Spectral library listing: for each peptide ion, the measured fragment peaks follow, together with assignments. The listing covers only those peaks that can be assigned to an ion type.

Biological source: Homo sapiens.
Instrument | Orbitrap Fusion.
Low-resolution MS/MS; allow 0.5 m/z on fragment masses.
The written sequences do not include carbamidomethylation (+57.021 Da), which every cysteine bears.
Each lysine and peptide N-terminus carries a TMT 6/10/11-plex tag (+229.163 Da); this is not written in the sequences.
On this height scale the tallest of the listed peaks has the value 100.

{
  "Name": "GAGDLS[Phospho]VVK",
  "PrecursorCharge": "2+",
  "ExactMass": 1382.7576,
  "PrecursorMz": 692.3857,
  "peak_list": [[358.15, 5.6, "b(2)+"], [376.22, 34.0, "y(1)+"], [475.25, 10.0, "y(2)+"], [530.19, 79.3, "b(4)+"], [574.37, 10.0, "y(3)+"], [683.32, 100.0, "parent-H2O++"], [712.31, 10.0, "b(6)-H3PO4+"], [756.40, 57.8, "y(5)-H3PO4+"], [757.44, 6.2, "y(5)-H3PO4+ M+1"], [854.47, 9.6, "y(5)+"], [871.45, 5.3, "y(6)-H3PO4+"], [910.44, 20.5, "b(8)-H3PO4+"], [928.46, 9.7, "y(7)-H3PO4+"], [999.52, 4.9, "y(8)-H3PO4+"]]
}
Posterior probability: 99%

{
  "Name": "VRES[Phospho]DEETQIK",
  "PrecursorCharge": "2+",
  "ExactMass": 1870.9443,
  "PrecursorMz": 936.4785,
  "peak_list": [[376.21, 33.7, "y(1)+"], [377.29, 8.9, "y(1)+ M+1"], [472.28, 9.0, "y(2)-NH3+"], [485.21, 16.4, "b(2)+"], [599.31, 11.5, "y(3)-H2O+"], [614.31, 22.5, "b(3)+"], [683.30, 23.1, "b(4)-H3PO4+"], [718.41, 44.4, "y(4)+"], [772.33, 13.9, "y(10)++"], [798.37, 64.1, "b(5)-H3PO4+"], [829.37, 18.5, "y(5)-H2O+"], [847.44, 32.1, "y(5)+"], [896.37, 74.3, "b(5)+"], [897.54, 9.4, "b(5)+ M+1"], [958.45, 85.3, "y(6)-H2O+"], [976.45, 100.0, "y(6)+"], [1056.48, 25.6, "b(7)-H3PO4+"], [1154.36, 20.1, "b(7)+"], [1160.49, 20.6, "y(8)-H3PO4+"], [1258.50, 10.5, "y(8)+"], [1285.55, 19.7, "b(9)-H3PO4+"], [1289.54, 25.6, "y(9)-H3PO4+"], [1398.53, 36.1, "b(10)-H3PO4+"], [1399.54, 9.4, "b(10)-H3PO4+ M+1"]]
}
Posterior probability: 90%
Runners-up: VRESDEET[Phospho]QIK [10%]

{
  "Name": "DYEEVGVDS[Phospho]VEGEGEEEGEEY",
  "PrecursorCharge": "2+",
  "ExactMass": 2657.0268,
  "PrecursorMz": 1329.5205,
  "peak_list": [[497.20, 5.1, "y(4)+"], [626.21, 6.0, "y(5)+"], [637.20, 15.4, "b(3)+"], [638.26, 4.8, "b(3)+ M+1"], [738.31, 5.1, "a(4)+"], [755.14, 6.1, "y(6)+"], [766.30, 28.1, "b(4)+"], [865.37, 100.0, "b(5)+"], [866.38, 49.9, "b(5)+ M+1"], [884.15, 5.8, "y(7)+"], [923.34, 9.8, "y(8)-H2O+"], [941.32, 31.8, "y(8)+"], [942.27, 16.0, "y(8)+ M+1"], [1021.43, 51.6, "b(7)+"], [1022.45, 39.5, "b(7)+ M+1"], [1070.27, 10.2, "y(9)+"], [1071.24, 5.1, "y(9)+ M+1"], [1109.29, 6.5, "y(10)-H2O+"], [1127.36, 63.1, "y(10)+"], [1128.30, 46.2, "y(10)+ M+1"], [1136.41, 6.9, "b(8)+"], [1256.30, 24.0, "y(11)+"], [1304.52, 34.1, "b(10)-H3PO4+"], [1402.60, 5.4, "b(10)+"], [1403.49, 4.6, "b(10)+ M+1"], [1433.53, 5.3, "b(11)-H3PO4+"], [1522.45, 7.3, "y(13)+"], [1523.48, 7.7, "y(13)+ M+1"], [1531.59, 53.6, "b(11)+"], [1637.39, 19.6, "y(14)+"], [1638.36, 24.8, "y(14)+ M+1"], [1717.55, 42.7, "b(13)+"], [1774.57, 5.2, "b(14)+"], [1775.62, 12.5, "y(16)-H2O+"], [1776.76, 8.0, "y(16)-H2O+ M+1"], [1793.51, 38.2, "y(16)+"], [1892.54, 6.7, "y(17)+"], [1893.61, 8.8, "y(17)+ M+1"], [1903.61, 8.0, "b(15)+"]]
}
Posterior probability: 99%

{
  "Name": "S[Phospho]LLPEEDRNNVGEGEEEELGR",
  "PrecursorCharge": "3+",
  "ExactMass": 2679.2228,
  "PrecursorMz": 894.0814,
  "peak_list": [[173.01, 9.0, "y(3)++"], [175.05, 12.1, "y(1)+"], [232.10, 2.7, "y(2)+"], [345.13, 8.9, "y(3)+"], [397.14, 6.1, "b(1)+"], [412.18, 9.4, "b(2)-H3PO4+"], [474.28, 4.7, "y(4)+"], [525.30, 7.1, "b(3)-H3PO4+"], [526.23, 2.3, "b(3)-H3PO4+ M+1"], [585.23, 3.5, "y(5)-H2O+"], [603.31, 4.8, "y(5)+"], [623.28, 8.5, "b(3)+"], [624.39, 4.5, "b(3)+ M+1"], [690.23, 3.1, "b(10)-H3PO4++"], [732.34, 4.5, "y(6)+"], [751.38, 2.3, "b(5)-H3PO4+"], [768.46, 2.4, "b(12)-H3PO4++"], [794.83, 16.3, "y(14)++"], [852.23, 15.2, "y(15)++"], [861.77, 100.0, "parent-H3PO4+++"], [918.29, 6.5, "y(8)+"], [919.30, 4.8, "y(8)+ M+1"], [990.63, 5.5, "b(16)-H3PO4++"], [1029.79, 34.4, "y(18)++"], [1047.35, 2.7, "y(9)+"], [1086.25, 11.2, "y(19)++"], [1104.37, 13.0, "y(10)+"], [1105.39, 8.8, "y(10)+ M+1"], [1143.01, 12.7, "y(20)++"], [1203.51, 4.1, "y(11)+"], [1204.68, 14.8, "b(20)-H3PO4++"], [1317.46, 2.5, "y(12)+"]]
}
Posterior probability: 99%